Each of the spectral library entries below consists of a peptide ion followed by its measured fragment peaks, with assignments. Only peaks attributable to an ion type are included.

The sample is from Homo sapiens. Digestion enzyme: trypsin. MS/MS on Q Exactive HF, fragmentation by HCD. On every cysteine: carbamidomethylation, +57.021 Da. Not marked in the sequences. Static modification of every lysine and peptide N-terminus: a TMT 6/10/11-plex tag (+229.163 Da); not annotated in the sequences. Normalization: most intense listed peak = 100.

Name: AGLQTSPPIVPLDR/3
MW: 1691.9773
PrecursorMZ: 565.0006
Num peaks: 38
158.092 9 y1-NH3+
167.118 6 internal-PP-CO
175.119 67 y1+
183.149 53 internal-PI-CO
195.113 7 internal-PP
197.128 4 internal-VP
211.144 49 internal-PI
212.103 10 internal-QT-H2O
230.113 5 internal-QT
230.170 40 cleaved tag
273.119 8 y2-NH3+
273.212 9 a1+
301.207 18 b1+
308.197 18 internal-PPI
310.212 11 internal-PIV
326.171 12 internal-PLD
330.233 5 a2+
358.228 67 b2+
405.248 8 y7++
407.265 19 internal-PPIV
443.318 40 a3+
453.774 8 y8++
471.313 100 b3+
483.256 27 y4-NH3+
500.283 69 y4+
571.377 14 a4+
582.325 5 y5-NH3+
599.350 30 y5+
599.372 57 b4+
672.424 11 a5+
682.409 25 b5-H2O+
700.419 21 b5+
712.435 23 y6+
759.456 15 a6+
769.440 16 b6-H2O+
787.451 13 b6+
809.488 77 y7+
906.541 36 y8+
Reliability: 0.99

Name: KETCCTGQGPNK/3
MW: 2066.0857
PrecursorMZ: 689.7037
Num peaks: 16
230.170 100 cleaved tag
358.264 6 y1-H2O+
358.739 7 b2++
376.276 29 y1+
473.292 6 y2-NH3+
489.277 8 b4++
490.319 12 y2+
569.294 7 b5++
587.372 15 y3+
587.428 9 b1+
619.818 11 b6++
644.393 52 y4+
648.328 11 b7++
712.357 17 b8++
716.468 6 b2+
829.473 17 y6+
Reliability: 0.99

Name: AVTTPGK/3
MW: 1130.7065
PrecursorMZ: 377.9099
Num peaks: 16
155.082 2 internal-PG
230.170 43 cleaved tag
265.679 15 y3++
273.212 18 a1+
301.207 63 b1+
372.281 15 a2+
376.276 23 y1+
400.276 41 b2+
433.297 100 y2+
473.328 6 a3+
483.313 40 b3-H2O+
501.323 24 b3+
530.350 30 y3+
574.376 5 a4+
584.360 4 b4-H2O+
602.371 3 b4+
Reliability: 0.98

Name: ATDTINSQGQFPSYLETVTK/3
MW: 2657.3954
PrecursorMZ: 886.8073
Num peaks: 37
120.081 41 imm(F)
136.076 37 imm(Y)
157.097 9 internal-PS-CO
167.081 25 internal-PS-H2O
185.092 22 internal-PS
186.087 17 internal-QG
202.082 10 internal-NS
216.098 12 internal-SQ
228.134 6 internal-IN
230.170 72 cleaved tag
301.207 15 b1+
330.145 24 internal-PSY-H2O
348.155 27 internal-PSY
376.276 86 y1+
402.255 7 b2+
461.239 8 internal-PSYL
477.323 100 y2+
517.282 66 b3+
576.392 28 y3+
600.319 16 b4-H2O+
618.329 98 b4+
677.439 52 y4+
703.419 18 a5+
713.402 12 b5-H2O+
731.413 75 b5+
788.471 12 y5-H2O+
806.482 35 y5+
817.462 10 a6+
845.456 64 b6+
914.478 12 b7-H2O+
919.566 23 y6+
932.488 16 b7+
1060.547 14 b8+
1082.630 7 y7+
1117.569 15 b9+
1245.627 22 b10+
1266.715 26 y9+
Reliability: 0.99

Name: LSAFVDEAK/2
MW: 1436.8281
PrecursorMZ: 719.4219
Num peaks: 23
120.081 7 imm(F)
230.170 100 cleaved tag
306.145 2 internal-SAF
315.259 19 a1+
343.254 22 b1+
376.276 21 y1+
402.291 3 a2+
430.286 14 b2+
447.313 12 y2+
473.328 5 a3+
501.323 14 b3+
558.346 3 y3-H2O+
576.355 15 y3+
620.396 5 a4+
648.392 17 b4+
691.383 9 y4+
747.461 4 b5+
790.451 5 y5+
862.487 15 b6+
937.519 4 y6+
991.530 7 b7+
1008.556 3 y7+
1095.593 5 y8+
Reliability: 0.99